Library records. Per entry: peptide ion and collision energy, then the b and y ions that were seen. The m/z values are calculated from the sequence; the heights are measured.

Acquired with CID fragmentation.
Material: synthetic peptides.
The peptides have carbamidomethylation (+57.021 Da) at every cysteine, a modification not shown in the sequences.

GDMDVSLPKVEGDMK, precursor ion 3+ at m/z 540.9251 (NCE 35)
173.06: 587 [b2]; 197.09: 16 [y3++]; 278.15: 1040 [y2]; 290.13: 18 [y5++]; 304.10: 453 [b3];
339.66: 130 [y6++]; 393.18: 59 [y3]; 403.71: 132 [y7++]; 419.12: 634 [b4]; 450.20: 224 [y4];
452.23: 2683 [y8++]; 472.23: 358 [b9++]; 508.78: 1138 [y9++]; 518.19: 1847 [b5]; 521.77: 1277 [b10++];
552.29: 9834 [y10++]; 579.24: 248 [y5]; 586.29: 522 [b11++]; 601.83: 4287 [y11++]; 605.22: 414 [b6];
614.80: 59 [b12++]; 659.34: 10000 [y12++]; 672.31: 814 [b13++]; 678.31: 152 [y6]; 718.31: 403 [b7];
724.86: 7441 [y13++]; 737.83: 211 [b14++]; 782.37: 46 [y14++]; 806.41: 102 [y7]; 815.36: 20 [b8];
903.46: 108 [y8]; 943.46: 25 [b9]; 1042.52: 13 [b10]; 1171.57: 42 [b11]

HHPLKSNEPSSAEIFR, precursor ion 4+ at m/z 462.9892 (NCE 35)
138.07: 14 [b2++]; 161.60: 20 [y2++]; 162.43: 19 [b4+++]; 175.12: 1024 [y1]; 218.14: 1293 [y3++];
234.13: 7 [b6+++]; 243.13: 131 [b4++]; 272.15: 81 [b7+++]; 275.13: 578 [b2]; 282.66: 905 [y4++];
307.18: 53 [b5++]; 315.16: 72 [b8+++]; 318.18: 1830 [y5++]; 322.19: 5244 [y2]; 347.51: 948 [b9+++];
361.70: 2469 [y6++]; 372.18: 440 [b3]; 376.52: 2566 [b10+++]; 405.54: 2812 [b11+++]; 429.21: 6797 [b12+++];
435.27: 6885 [y3]; 453.74: 442 [y8++]; 455.57: 279 [y12+++]; 472.23: 3076 [b13+++]; 472.24: 3076 [b8++];
485.26: 256 [b4]; 493.26: 54 [y13+++]; 509.92: 878 [b14+++]; 518.26: 10 [y9++]; 520.77: 199 [b9++];
525.61: 352 [y14+++]; 558.95: 206 [b15+++]; 564.28: 10000 [b10++]; 564.31: 10000 [y4]; 571.30: 185 [y15+++];
575.28: 25 [y10++]; 607.80: 5908 [b11++]; 613.36: 52 [b5]; 618.80: 6 [y11++]; 635.35: 1547 [y5];
643.32: 8076 [b12++]; 682.84: 72 [y12++]; 700.39: 16 [b6]; 707.84: 8584 [b13++]; 722.38: 948 [y6];
764.38: 282 [b14++]; 809.42: 116 [y7]; 906.47: 44 [y8]; 943.47: 9 [b8]

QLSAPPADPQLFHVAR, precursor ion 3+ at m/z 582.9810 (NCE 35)
175.12: 19 [y1]; 242.15: 220 [b2]; 246.16: 61 [y2]; 315.18: 21 [y5++]; 329.18: 44 [b3];
345.22: 68 [y3]; 371.72: 43 [y6++]; 400.22: 130 [b4]; 435.75: 28 [y7++]; 482.28: 169 [y4];
484.28: 4575 [y8++]; 541.79: 100 [y9++]; 577.31: 3384 [y10++]; 594.32: 8 [b6]; 625.84: 717 [y11++];
629.35: 248 [y5]; 665.36: 56 [b7]; 674.36: 10000 [y12++]; 701.86: 5 [b13++]; 709.88: 558 [y13++];
742.44: 220 [y6]; 751.39: 42 [b14++]; 753.40: 2966 [y14++]; 780.39: 180 [b8]; 786.91: 20 [b15++];
809.94: 60 [y15++]; 870.49: 24 [y7]; 877.44: 3 [b9]; 967.55: 176 [y8]; 1005.50: 8 [b10];
1082.57: 13 [y9]; 1118.58: 1 [b11]; 1153.61: 6 [y10]; 1250.66: 17 [y11]; 1265.65: 1 [b12];
1347.72: 1 [y12]

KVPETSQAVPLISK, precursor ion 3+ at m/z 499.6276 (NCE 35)
147.11: 32 [y1]; 174.12: 21 [y3++]; 228.17: 708 [b2]; 234.14: 315 [y2]; 278.16: 35 [b5++];
279.19: 1414 [y5++]; 321.68: 244 [b6++]; 325.22: 118 [b3]; 328.72: 687 [y6++]; 347.23: 167 [y3];
364.24: 335 [y7++]; 385.71: 1638 [b7++]; 421.22: 3286 [b8++]; 428.27: 1991 [y8++]; 454.27: 289 [b4];
460.31: 187 [y4]; 470.76: 7896 [b9++]; 519.28: 91 [b10++]; 522.31: 112 [y10++]; 555.31: 442 [b5];
557.37: 10000 [y5]; 575.83: 184 [b11++]; 586.83: 147 [y11++]; 632.37: 690 [b12++]; 635.36: 2238 [y12++];
642.35: 1477 [b6]; 656.43: 2151 [y6]; 675.89: 194 [b13++]; 684.89: 162 [y13++]; 727.47: 2820 [y7];
770.40: 427 [b7]; 841.44: 1162 [b8]; 855.53: 252 [y8]; 940.51: 367 [b9]; 942.56: 36 [y9];
1150.65: 4 [b11]

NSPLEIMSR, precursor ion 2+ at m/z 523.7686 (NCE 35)
175.12: 178 [y1]; 202.08: 1198 [b2]; 262.15: 408 [y2]; 299.14: 99 [b3]; 318.16: 94 [y5++];
393.19: 751 [y3]; 412.22: 205 [b4]; 423.23: 10000 [y7++]; 466.75: 958 [y8++]; 506.28: 1996 [y4];
541.26: 345 [b5]; 635.32: 574 [y5]; 654.35: 284 [b6]; 748.40: 207 [y6]; 785.39: 239 [b7];
845.45: 5449 [y7]; 872.42: 151 [b8]; 932.49: 38 [y8]

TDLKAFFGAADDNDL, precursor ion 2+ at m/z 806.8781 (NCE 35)
247.13: 91 [y2]; 330.17: 563 [b3]; 361.17: 317 [y3]; 412.22: 67 [b7++]; 458.26: 844 [b4];
476.20: 766 [y4]; 476.25: 766 [b9++]; 529.30: 1460 [b5]; 569.28: 77 [b11++]; 591.23: 1581 [y5];
626.80: 354 [b12++]; 642.30: 438 [y12++]; 662.26: 4570 [y6]; 676.37: 7290 [b6]; 683.82: 1070 [b13++];
698.84: 3982 [y13++]; 733.30: 1727 [y7]; 741.33: 10000 [b14++]; 756.35: 336 [y14++]; 790.32: 5439 [y8];
823.43: 6670 [b7]; 880.46: 1445 [b8]; 937.39: 6401 [y9]; 951.49: 7505 [b9]; 1022.53: 5444 [b10];
1084.46: 1992 [y10]; 1137.56: 2230 [b11]; 1155.50: 2317 [y11]; 1252.58: 1093 [b12]; 1283.59: 1016 [y12];
1366.63: 400 [b13]; 1396.67: 207 [y13]; 1481.65: 134 [b14]